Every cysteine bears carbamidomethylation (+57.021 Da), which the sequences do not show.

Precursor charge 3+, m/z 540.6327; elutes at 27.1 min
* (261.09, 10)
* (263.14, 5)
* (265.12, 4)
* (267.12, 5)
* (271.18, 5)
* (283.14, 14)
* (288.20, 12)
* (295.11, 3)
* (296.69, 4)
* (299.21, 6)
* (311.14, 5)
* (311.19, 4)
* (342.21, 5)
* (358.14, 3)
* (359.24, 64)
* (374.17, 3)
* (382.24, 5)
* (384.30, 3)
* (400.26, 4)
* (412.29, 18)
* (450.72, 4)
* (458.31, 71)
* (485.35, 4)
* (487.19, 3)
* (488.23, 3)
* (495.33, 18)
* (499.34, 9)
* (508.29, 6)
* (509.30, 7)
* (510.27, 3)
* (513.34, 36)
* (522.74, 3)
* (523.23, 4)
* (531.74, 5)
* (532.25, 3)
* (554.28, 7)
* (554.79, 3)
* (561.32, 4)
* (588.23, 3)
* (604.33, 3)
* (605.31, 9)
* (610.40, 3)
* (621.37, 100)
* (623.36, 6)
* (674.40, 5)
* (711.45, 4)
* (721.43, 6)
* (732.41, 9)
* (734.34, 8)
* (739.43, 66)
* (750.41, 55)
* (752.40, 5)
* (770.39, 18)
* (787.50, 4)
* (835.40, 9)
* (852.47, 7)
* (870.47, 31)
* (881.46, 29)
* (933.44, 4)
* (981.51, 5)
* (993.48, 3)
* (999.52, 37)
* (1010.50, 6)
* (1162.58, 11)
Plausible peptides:
1) KGIITPEMEYVALR (firm)
PTMs: none
Calculated monoisotopic mass: 1618.8753 Da
Precursor error: +0.6 ppm
Share of listed intensity explained: 79%
Cleavages seen: 10 of 13
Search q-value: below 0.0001
Protein: Phosphomethylpyrimidine synthase (thiC, Q1D4L3)
Residues: 151-164
Organism: Myxococcus xanthus
Neutral mass: 1618.876 Da
Ion assignments:
ion	m/z
internal-EM	261.09
internal-YV	263.14
y2-NH3	271.18
y2	288.20
b6-H2O²⁺	296.69
b3	299.21
y5²⁺	311.19
y3-NH3	342.21
internal-PEM	358.14
y3	359.24
a4	384.30
b4	412.29
y4	458.31
a5	485.35
internal-PEME	487.19
b5-H2O	495.33
b5	513.34
y9²⁺	554.28
b6	610.40
y5	621.37
b7-H2O	721.43
y6-H2O	732.41
b7	739.43
y6	750.41
b8-H2O	852.47
b8	870.47
y7	881.46
b9-H2O	981.51
y8-NH3	993.48
b9	999.52
y8	1010.50
b10	1162.58

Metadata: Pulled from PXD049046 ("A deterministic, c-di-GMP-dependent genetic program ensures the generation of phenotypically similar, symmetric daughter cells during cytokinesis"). The sample material stems from Myxococcus xanthus. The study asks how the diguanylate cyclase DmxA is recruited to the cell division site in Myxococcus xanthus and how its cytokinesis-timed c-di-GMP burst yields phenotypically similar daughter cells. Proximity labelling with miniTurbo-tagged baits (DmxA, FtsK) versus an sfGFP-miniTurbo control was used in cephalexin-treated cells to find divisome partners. Sample conditions: material: cells; treatment: biotin 100 µM and cephalexin 35 µg/ml; time: 4 h; medium: 1% CTT liquid medium; extract: streptavidin enrichment of biotinylated proteins, on-bead tryptic digest. Proteins were proteolysed with trypsin. The instrument was Orbitrap Exploris 480, and the fragmentation method was HCD.